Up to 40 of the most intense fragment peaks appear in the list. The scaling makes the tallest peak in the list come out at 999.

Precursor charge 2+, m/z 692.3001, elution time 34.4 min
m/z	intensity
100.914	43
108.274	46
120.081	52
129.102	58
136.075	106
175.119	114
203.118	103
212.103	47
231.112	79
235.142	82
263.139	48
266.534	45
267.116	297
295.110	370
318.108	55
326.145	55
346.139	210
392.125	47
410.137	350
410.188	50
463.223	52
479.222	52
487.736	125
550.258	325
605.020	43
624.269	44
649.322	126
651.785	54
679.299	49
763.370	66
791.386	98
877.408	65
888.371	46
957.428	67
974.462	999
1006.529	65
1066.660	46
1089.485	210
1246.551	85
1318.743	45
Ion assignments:
- 974.462: y9
- 295.110: b2
- 410.137: b3
- 550.258: y5
- 267.116: a2
- 346.139: b3-64
- 1089.485: y10
- 649.322: y6
- 487.736: y9^2
- 175.119: y1
- 231.112: b2-64
- 957.428: y9-17
- 763.370: y7
- 877.408: y8
- 326.145: int(PNN)
- 120.081: immonium F
- 479.222: y9-17^2
- 463.223: y4
- 392.125: b3-18
- 212.103: int(PN)
Hits: {"M(ox)FDPNNVSSNSR": 0.99}
PTMs: oxidation on M1
Chemical formula: C55H86N18O22S
Error: -2.0 ppm
Explained intensity: 75%
Backbone bonds with an ion: 8 of 11
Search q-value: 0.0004
Measured neutral mass: 1382.586 Da
Order taken from the database: M1-F2, S9-S11

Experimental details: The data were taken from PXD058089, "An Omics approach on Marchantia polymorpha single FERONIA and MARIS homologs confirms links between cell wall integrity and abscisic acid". The sample was taken from Marchantia polymorpha. Conditions of this sample: run type: fraction series; material: thallus with rhizoids; pooled conditions: Tak-1, Tak-2, Mpfer-1, Mpmri-1; extract: strong cation exchange fractionation; fraction: SCX fraction 5. Peptides were generated by digestion with trypsin. The fragmentation method was HCD, and the measurements were made on Q Exactive Plus.